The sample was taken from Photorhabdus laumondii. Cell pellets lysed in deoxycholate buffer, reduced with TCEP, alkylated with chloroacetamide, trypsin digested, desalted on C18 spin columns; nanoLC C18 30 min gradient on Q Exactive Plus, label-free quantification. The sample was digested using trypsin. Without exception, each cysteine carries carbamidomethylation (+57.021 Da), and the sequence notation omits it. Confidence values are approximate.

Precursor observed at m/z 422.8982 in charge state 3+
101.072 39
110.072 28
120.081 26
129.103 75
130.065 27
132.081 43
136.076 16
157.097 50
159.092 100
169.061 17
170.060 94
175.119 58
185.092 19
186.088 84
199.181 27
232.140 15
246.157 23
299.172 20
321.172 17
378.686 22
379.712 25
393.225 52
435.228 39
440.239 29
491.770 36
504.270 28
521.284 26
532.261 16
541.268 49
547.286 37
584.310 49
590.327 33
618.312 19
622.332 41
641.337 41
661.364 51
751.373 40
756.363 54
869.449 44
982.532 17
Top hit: VGQIIDHTVER
Confidence: 0.99
Other possibilities: -
PTMs: none
Formula: C54H91N17O18
Calculated mass: 1265.6728 Da
Peak annotations:
y1: 175.119
y5: 641.337
y5^2: 321.172
y6: 756.363
y6^2: 378.686
y7: 869.449
y7^2: 435.228
y8: 982.532
y8^2: 491.770
y10^2: 584.310
b2: 157.097
y9-NH3^2: 547.286
a2: 129.103
int GQI: 299.172
Q immonium: 101.072
H immonium: 110.072